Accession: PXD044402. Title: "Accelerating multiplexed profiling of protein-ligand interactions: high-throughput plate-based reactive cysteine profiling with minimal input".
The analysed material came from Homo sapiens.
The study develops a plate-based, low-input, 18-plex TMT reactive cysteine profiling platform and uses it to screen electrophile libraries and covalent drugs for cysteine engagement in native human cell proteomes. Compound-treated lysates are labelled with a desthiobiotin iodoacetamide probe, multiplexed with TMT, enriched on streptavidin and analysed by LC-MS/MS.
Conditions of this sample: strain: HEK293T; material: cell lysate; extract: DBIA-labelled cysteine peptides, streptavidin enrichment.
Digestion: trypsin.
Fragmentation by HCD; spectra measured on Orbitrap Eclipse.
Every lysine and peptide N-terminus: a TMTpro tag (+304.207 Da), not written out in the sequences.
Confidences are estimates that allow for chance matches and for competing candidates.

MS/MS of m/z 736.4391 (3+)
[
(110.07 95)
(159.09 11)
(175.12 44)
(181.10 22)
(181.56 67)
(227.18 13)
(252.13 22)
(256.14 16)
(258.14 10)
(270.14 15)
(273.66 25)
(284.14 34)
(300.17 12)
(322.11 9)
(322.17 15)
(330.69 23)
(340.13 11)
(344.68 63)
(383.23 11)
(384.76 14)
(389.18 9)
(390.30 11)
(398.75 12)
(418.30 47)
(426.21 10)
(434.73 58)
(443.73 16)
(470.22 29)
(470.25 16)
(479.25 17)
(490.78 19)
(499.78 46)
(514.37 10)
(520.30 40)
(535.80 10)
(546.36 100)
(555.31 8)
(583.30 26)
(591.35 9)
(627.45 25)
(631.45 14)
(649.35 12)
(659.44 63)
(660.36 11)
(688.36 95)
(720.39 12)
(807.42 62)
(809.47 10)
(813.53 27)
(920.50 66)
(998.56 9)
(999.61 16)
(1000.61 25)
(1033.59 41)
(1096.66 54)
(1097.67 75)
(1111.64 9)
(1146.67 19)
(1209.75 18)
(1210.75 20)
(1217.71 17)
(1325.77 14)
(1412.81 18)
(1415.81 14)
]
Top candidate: IQLHSDLPWWLILIR
Estimated confidence: 0.99
Alternatives: none
PTMs: only the fixed ones; Molecular formula: C101[13C]7H168N24[15N]2O23; Theoretical neutral mass: 2206.2951 Da; Cleavages seen: 11 of 14; Protein match: Phosphatidylinositide phosphatase SAC2 (INPP5F, Q9Y2H2); Taxon: Homo sapiens
Ion assignments:
110.07,imm(H)
159.09,imm(W)
175.12,y1+
322.11,internal HSD-H2O
340.13,internal HSD
390.30,a1+
398.75,b4++
418.30,b1+
470.22,internal PWW
490.78,b6-H2O++
499.78,b6++
514.37,y4+
546.36,b2+
583.30,internal LPWW
627.45,y5+
631.45,a3+
659.44,b3+
809.47,internal PWWLIL
813.53,y6+
998.56,b6+
999.61,y7+
1096.66,y8+
1111.64,b7+
1209.75,y9+
1210.75,y9+ 13C